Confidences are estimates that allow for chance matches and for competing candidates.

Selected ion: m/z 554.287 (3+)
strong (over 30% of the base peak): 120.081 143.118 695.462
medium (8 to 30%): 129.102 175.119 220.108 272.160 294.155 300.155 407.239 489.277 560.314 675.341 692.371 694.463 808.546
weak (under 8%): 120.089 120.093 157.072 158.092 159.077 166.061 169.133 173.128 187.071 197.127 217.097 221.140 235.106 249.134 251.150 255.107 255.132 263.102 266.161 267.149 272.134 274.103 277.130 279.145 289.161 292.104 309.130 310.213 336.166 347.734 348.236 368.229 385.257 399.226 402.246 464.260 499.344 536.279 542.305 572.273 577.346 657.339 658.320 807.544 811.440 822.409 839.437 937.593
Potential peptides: {"[Carbamidomethyl]-VHIGLDFFDASINR": "tentative, 55%", "VH[Carbamidomethyl]IGLDFFDASINR": "speculative, 15%"}
Fragment assignments for the leading candidate:
120.08  immonium F
129.10  a1
158.09  y1-NH3
159.08  internal AS
175.12  y1
187.07  internal DA
235.11  internal DF-CO
251.15  internal HI
263.10  internal DF
266.16  a2
272.13  y2-NH3
272.16  internal ASI
274.10  internal DAS
289.16  y2
294.16  b2
399.23  internal IGLD
402.25  y3
407.24  b3
464.26  b4
489.28  y4
542.31  y5-H2O
560.31  y5
577.35  b5
658.32  y6-NH3
675.34  y6
692.37  b6
811.44  a7
822.41  y7
839.44  b7

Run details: In terms of species, the sample is from Escherichia coli. The sample was digested using trypsin. Fragmentation was carried out by HCD, with Q Exactive as the instrument.